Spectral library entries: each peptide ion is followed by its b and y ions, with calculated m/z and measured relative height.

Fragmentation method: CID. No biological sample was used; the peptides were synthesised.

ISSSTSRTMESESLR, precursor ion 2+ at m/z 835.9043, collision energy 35
288.155 ... 3 b3
375.187 ... 43 b4
504.278 ... 6 y4
554.774 ... 3 y9(2+)
584.269 ... 1 b11(2+)
591.310 ... 100 y5
598.290 ... 10 y10(2+)
648.790 ... 10 b12(2+)
692.306 ... 13 b13(2+)
719.368 ... 22 b7
720.352 ... 26 y6
735.846 ... 16 y13(2+)
748.849 ... 4 b14(2+)
779.362 ... 9 y14(2+)
820.416 ... 14 b8
851.393 ... 25 y7
951.456 ... 12 b9
952.440 ... 70 y8
1080.499 ... 85 b10
1167.531 ... 9 b11
1296.621 ... 53 y11
1383.653 ... 12 y12
1470.685 ... 6 y13
1496.690 ... 22 b14

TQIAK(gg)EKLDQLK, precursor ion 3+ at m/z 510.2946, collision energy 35
230.114 ... 15 b2
343.198 ... 3 b3
388.255 ... 2 y3
558.325 ... 5 y8(2+)
571.314 ... 1 b9(2+)
593.843 ... 39 y9(2+)
616.366 ... 2 y5
650.385 ... 100 y10(2+)
714.414 ... 1 y11(2+)

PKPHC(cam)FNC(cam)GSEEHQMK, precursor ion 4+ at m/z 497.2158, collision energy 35
226.155 ... 6 b2
230.637 ... 2 b4(2+)
272.139 ... 3 y4(2+)
278.153 ... 2 y2
310.652 ... 2 b5(2+)
323.208 ... 2 b3
336.660 ... 4 y5(2+)
384.187 ... 4 b6(2+)
395.836 ... 1 b10(3+)
406.212 ... 3 y3
441.208 ... 4 b7(2+)
444.698 ... 2 y7(2+)
460.267 ... 3 b4
473.208 ... 4 y8(2+)
481.864 ... 2 b12(3+)
509.532 ... 5 y12(3+)
521.223 ... 2 b8(2+)
527.550 ... 3 b13(3+)
543.271 ... 4 y4
549.734 ... 4 b9(2+)
553.224 ... 4 y9(2+)
555.219 ... 10 y13(3+)
570.237 ... 15 b14(3+)
587.569 ... 100 y14(3+)
593.250 ... 4 b10(2+)
610.245 ... 7 y10(2+)
613.917 ... 1 b15(3+)
620.297 ... 5 b5
630.268 ... 7 y15(3+)
657.771 ... 6 b11(2+)
672.313 ... 4 y5
683.779 ... 4 y11(2+)
722.293 ... 4 b12(2+)
763.795 ... 12 y12(2+)
790.822 ... 2 b13(2+)
801.356 ... 2 y6
832.324 ... 2 y13(2+)
888.388 ... 1 y7
945.409 ... 1 y8

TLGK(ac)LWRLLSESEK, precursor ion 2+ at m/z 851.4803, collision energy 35
272.160 ... 2 b3
276.155 ... 22 y2
363.187 ... 27 y3
403.219 ... 5 y7(2+)
442.266 ... 14 b4
449.269 ... 1 b7(2+)
492.230 ... 14 y4
505.811 ... 3 b8(2+)
555.350 ... 5 b5
562.353 ... 7 b9(2+)
579.262 ... 48 y5
630.851 ... 4 y10(2+)
670.390 ... 5 b11(2+)
692.346 ... 12 y6
713.906 ... 13 b12(2+)
715.904 ... 24 y11(2+)
741.429 ... 5 b6
744.414 ... 77 y12(2+)
778.428 ... 7 b13(2+)
800.956 ... 17 y13(2+)
805.430 ... 28 y7
897.531 ... 27 b7
961.531 ... 15 y8
1010.615 ... 25 b8
1123.699 ... 100 b9
1147.611 ... 34 y9
1210.731 ... 23 b10
1260.695 ... 22 y10
1339.773 ... 70 b11
1426.805 ... 36 b12
1430.800 ... 3 y11
1487.822 ... 7 y12
1555.848 ... 40 b13

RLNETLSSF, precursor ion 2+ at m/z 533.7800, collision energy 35
166.086 ... 26 y1
253.118 ... 44 y2
340.150 ... 42 y3
364.208 ... 5 b6(2+)
407.725 ... 5 b7(2+)
451.241 ... 9 b8(2+)
453.234 ... 9 y4
513.278 ... 12 b4
554.282 ... 9 y5
614.326 ... 14 b5
727.410 ... 100 b6
797.368 ... 2 y7
814.442 ... 70 b7
901.474 ... 70 b8